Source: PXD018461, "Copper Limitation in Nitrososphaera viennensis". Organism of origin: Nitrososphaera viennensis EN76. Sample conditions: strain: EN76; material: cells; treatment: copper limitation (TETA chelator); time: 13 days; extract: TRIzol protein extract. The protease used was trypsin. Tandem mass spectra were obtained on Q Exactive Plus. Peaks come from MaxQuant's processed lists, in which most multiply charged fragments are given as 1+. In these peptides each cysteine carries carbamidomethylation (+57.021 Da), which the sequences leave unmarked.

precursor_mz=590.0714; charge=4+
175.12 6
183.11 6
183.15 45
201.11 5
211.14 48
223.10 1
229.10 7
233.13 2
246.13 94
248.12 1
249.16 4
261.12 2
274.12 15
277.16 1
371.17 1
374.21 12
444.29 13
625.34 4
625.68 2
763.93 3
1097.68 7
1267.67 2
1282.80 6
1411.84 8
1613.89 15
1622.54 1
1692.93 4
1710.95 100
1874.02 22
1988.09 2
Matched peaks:
1710.95 y16
246.13 a2
211.14 int. LP
183.15 int. LP-CO
1874.02 y17
1613.89 y15
274.12 b2
444.29 y4
374.21 int. PLY
1411.84 y13
1097.68 y10
1282.80 y12
175.12 y1
249.16 int. LY-CO
1692.93 y16-H2O
625.34 y17+++
763.93 y14++
261.12 int. YP
233.13 int. YP-CO
371.17 b3
277.16 int. LY
Suggested sequence: CLPLYPSDEGKGIIRVDGLVR 99%
Chemical formula: C104H173N29O31S | Calculated monoisotopic mass: 2356.2573 Da | Error: -0.3 ppm | Intensity explained: 94% | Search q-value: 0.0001 | Order taken from the database: C1-L2, G10-K11, G12-D17, G18-V20